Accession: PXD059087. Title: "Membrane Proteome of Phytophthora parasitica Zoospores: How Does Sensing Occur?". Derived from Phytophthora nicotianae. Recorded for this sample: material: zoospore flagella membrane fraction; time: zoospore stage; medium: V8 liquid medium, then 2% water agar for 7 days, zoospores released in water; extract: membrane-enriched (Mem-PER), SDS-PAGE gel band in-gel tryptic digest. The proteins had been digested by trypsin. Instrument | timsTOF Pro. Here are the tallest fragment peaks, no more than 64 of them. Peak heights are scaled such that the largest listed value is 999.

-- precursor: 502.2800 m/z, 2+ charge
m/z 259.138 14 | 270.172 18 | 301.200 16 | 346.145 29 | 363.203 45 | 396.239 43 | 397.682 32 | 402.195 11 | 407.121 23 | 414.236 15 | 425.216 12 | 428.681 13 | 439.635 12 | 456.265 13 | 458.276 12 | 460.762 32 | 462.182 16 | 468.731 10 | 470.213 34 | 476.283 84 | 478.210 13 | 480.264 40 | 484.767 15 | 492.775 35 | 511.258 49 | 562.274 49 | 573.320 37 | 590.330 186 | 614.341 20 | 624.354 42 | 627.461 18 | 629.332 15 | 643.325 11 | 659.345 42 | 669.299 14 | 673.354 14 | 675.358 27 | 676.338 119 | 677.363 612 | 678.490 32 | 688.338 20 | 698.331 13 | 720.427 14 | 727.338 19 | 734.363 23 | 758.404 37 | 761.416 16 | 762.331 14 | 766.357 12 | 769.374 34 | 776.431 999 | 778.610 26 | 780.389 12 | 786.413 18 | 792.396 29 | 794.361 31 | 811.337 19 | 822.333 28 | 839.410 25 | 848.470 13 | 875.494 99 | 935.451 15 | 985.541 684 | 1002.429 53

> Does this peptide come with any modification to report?
No, none.

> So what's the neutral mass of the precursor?
1002.545 Da. Working: subtract the proton mass 1.00728 from the m/z, then multiply by 2.

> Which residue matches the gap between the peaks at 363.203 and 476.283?
The interval measures 113.080 and matches leucine or isoleucine (L/I), residue mass 113.084.

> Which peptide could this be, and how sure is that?
1. QVVSNLSTR (near certain)

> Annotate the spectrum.
776.43	y7
677.36	y6
590.33	y5
875.49	y8
476.28	y4
511.26	b5-NH3
363.20	y3
659.35	y6-H2O
414.24	b4
259.14	y2-NH3
458.28	y4-H2O

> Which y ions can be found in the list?
y3, y4, y5, y6, y7 and y8.

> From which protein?
Nucleoside diphosphate kinase 7 (AM587_10002460, W2IKW7), residues 177 to 185; it is shared, with other genes numbering 1.

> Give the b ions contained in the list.
b4.

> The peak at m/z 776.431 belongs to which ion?
Ion y7 is the peak at m/z 776.431: the last 7 residues (VSNLSTR), charge 1+.